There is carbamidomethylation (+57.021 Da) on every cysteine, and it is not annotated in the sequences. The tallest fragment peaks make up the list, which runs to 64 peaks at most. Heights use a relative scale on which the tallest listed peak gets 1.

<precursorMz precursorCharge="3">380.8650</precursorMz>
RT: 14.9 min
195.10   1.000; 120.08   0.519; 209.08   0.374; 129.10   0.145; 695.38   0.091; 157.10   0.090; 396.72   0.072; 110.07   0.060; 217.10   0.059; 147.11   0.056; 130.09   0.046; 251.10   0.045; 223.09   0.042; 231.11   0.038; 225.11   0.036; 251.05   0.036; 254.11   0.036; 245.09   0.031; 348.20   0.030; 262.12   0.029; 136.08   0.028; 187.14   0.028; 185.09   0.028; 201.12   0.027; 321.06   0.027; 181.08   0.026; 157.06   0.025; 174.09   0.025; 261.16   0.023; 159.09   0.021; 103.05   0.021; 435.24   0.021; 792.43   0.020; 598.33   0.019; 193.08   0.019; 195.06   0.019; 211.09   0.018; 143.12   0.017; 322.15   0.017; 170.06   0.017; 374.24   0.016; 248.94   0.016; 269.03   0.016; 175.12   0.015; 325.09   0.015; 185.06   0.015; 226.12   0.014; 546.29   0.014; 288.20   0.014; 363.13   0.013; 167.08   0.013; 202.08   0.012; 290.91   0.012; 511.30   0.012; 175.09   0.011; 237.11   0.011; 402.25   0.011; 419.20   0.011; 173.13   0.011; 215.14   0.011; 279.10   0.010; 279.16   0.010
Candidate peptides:
#1 FNSPPSHINK, 99%
Molecular formula: C51H77N15O15
Theoretical neutral mass: 1139.5724 Da
Bonds covered: 8 of 9
Protein: Uncharacterized protein zgc:193726 isoform X1 (zgc:193726, A0A1S3N003)
Species: Salmo salar
Order not shown by the fragments: F1-N2
Ions assigned:
110.07 Imm-H
120.08 Imm-F
129.10 y1-H2O
130.09 y1-NH3
147.11 y1
245.09 b2-NH3
261.16 y2
262.12 b2
322.15 internal PSH
348.20 y6++
374.24 y3
396.72 y7++
419.20 internal PPSH
435.24 internal PSHI
511.30 y4
598.33 y5
695.38 y6
792.43 y7

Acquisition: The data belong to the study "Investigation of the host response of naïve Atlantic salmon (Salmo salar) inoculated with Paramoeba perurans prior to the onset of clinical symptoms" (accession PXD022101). The sample was sourced from Salmo salar. Serum diluted in Tris/SDS buffer, reduced with DTT, FASP clean-up, iodoacetamide alkylation, trypsin digestion, C18 StageTip desalting; 60 min C18 nanoLC gradient, Q Exactive data-dependent top-12 HCD, label-free. Sample details: material: blood serum. Digestion: trypsin. Spectra were recorded on Q Exactive using HCD fragmentation.